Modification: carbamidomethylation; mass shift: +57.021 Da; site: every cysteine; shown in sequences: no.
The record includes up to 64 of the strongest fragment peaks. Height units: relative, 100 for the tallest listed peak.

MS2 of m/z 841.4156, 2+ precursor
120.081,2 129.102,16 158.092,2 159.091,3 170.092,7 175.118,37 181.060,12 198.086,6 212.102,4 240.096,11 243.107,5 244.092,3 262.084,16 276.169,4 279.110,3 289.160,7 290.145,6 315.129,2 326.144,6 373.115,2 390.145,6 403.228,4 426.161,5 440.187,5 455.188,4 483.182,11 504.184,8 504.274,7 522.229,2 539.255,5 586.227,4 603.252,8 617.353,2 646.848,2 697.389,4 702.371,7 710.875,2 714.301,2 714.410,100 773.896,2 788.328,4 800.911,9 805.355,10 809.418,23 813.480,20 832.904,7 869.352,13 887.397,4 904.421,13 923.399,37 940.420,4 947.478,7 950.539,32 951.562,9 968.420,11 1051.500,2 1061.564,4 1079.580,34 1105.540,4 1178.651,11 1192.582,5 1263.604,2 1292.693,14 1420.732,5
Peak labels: y1-NH3 (158.09), y1 (175.12), b2-CH4SO (198.09), int. QN (243.11), b2 (262.08), y2 (290.15), b3-CH4SO (326.14), b3-NH3 (373.12), b3 (390.15), y3 (403.23), b4-CH4SO (440.19), b4 (504.18), y4 (504.27), b5-CH4SO (539.26), b5-NH3 (586.23), b5 (603.25), y5 (617.35), y11²⁺ (646.85), y6-NH3 (697.39), y12-NH3²⁺ (702.37), y12²⁺ (710.88), y6 (714.41), b7-CH4SO (805.36), precursor-CH4SO²⁺ (809.42), y7 (813.48), precursor-NH3²⁺ (832.90), b7 (869.35), b8-CH4SO (904.42), a8 (940.42), y8 (950.54), b8 (968.42), y9-H2O (1061.56), y9 (1079.58), y10 (1178.65), y11 (1292.69)
Ranking: {"NM(ox)QNVEHVPLTLDR": "secure"}
Molecular formula: C70H116N22O24S
Precursor mass error: -5.2 ppm
Share of listed intensity explained: 70%
Neutral mass: 1680.817 Da
Probably co-isolated: ASSSSASSAGALESSLDR (2+), giving y9 (947.48), y11 (1105.54), y12 (1192.58), y13 (1263.60)

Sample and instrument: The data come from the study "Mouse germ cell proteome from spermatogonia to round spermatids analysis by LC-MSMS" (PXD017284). Sample: Mus musculus. The sample: material: male germ cells; fraction: fraction 1. Digest: trypsin. Fragmentation was carried out by HCD, with Q Exactive HF as the instrument.